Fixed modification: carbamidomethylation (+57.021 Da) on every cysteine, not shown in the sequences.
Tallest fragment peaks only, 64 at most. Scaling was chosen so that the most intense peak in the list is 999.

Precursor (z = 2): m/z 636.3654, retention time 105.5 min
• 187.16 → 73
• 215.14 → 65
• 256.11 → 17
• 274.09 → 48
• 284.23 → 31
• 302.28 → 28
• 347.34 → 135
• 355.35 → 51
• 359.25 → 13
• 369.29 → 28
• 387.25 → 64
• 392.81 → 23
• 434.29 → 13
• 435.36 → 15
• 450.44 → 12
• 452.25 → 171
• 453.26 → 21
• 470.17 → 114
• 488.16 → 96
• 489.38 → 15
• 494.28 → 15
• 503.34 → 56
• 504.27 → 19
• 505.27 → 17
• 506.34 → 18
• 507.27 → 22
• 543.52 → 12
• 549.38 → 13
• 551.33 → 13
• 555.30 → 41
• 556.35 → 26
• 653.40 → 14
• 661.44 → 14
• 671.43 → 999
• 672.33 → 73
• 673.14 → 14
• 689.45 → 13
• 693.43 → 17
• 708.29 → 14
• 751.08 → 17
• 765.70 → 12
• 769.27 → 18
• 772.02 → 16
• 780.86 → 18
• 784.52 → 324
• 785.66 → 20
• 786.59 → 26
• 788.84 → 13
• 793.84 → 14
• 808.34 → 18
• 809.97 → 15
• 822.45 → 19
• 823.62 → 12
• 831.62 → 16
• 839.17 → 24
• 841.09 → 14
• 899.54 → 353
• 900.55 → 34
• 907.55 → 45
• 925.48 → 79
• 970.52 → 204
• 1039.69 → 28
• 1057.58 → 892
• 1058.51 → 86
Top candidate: TLSADLPAGVSLK
Assignment confidence: confident
Modifications: none
Elemental formula: C56H98N14O19
Monoisotopic mass: 1270.7133 Da
Precursor mass error: +2.3 ppm
Bond coverage: 7 of 12
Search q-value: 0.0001
Protein: Transport protein involved in the [Fe-S] cluster assembly (sufD, Q6MRA4)
Species: Bdellovibrio bacteriovorus
Order taken from the database: T1-L2, P7-A8, G9-V10, S11-K13
Peaks accounted for:
• 187.16 → 73 a2
• 215.14 → 65 b2
• 256.11 → 17 n/a
• 274.09 → 48 a3
• 284.23 → 31 b3-H2O
• 302.28 → 28 b3
• 347.34 → 135 y3
• 355.35 → 51 b4-H2O
• 359.25 → 13 n/a
• 369.29 → 28 n/a
• 387.25 → 64 n/a
• 392.81 → 23 y8++
• 434.29 → 13 n/a
• 435.36 → 15 n/a
• 450.44 → 12 n/a
• 452.25 → 171 n/a
• 453.26 → 21 n/a
• 470.17 → 114 b5-H2O
• 488.16 → 96 b5
• 489.38 → 15 n/a
• 494.28 → 15 n/a
• 503.34 → 56 y5
• 504.27 → 19 y5 13C
• 505.27 → 17 n/a
• 506.34 → 18 n/a
• 507.27 → 22 n/a
• 543.52 → 12 n/a
• 549.38 → 13 n/a
• 551.33 → 13 n/a
• 555.30 → 41 n/a
• 556.35 → 26 n/a
• 653.40 → 14 n/a
• 661.44 → 14 n/a
• 671.43 → 999 y7
• 672.33 → 73 y7 13C
• 673.14 → 14 n/a
• 689.45 → 13 n/a
• 693.43 → 17 n/a
• 708.29 → 14 n/a
• 751.08 → 17 n/a
• 765.70 → 12 n/a
• 769.27 → 18 n/a
• 772.02 → 16 n/a
• 780.86 → 18 n/a
• 784.52 → 324 y8
• 785.66 → 20 y8 13C
• 786.59 → 26 n/a
• 788.84 → 13 n/a
• 793.84 → 14 n/a
• 808.34 → 18 n/a
• 809.97 → 15 n/a
• 822.45 → 19 n/a
• 823.62 → 12 n/a
• 831.62 → 16 n/a
• 839.17 → 24 n/a
• 841.09 → 14 n/a
• 899.54 → 353 y9
• 900.55 → 34 y9 13C
• 907.55 → 45 b10-H2O
• 925.48 → 79 b10
• 970.52 → 204 y10
• 1039.69 → 28 y11-H2O
• 1057.58 → 892 y11
• 1058.51 → 86 y11 13C

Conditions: Sample conditions: organism: Bdellovibrio bacteriovorus; material: cells; extract: sucrose gradient top fraction (soluble cytosolic proteins); method: LTQ Orbitrap Velos, CID, 120 min stepped gradient. Cleavage enzyme: trypsin. How were the ions fragmented? By CID. Fragment masses are of low resolution, good to about 0.5 m/z.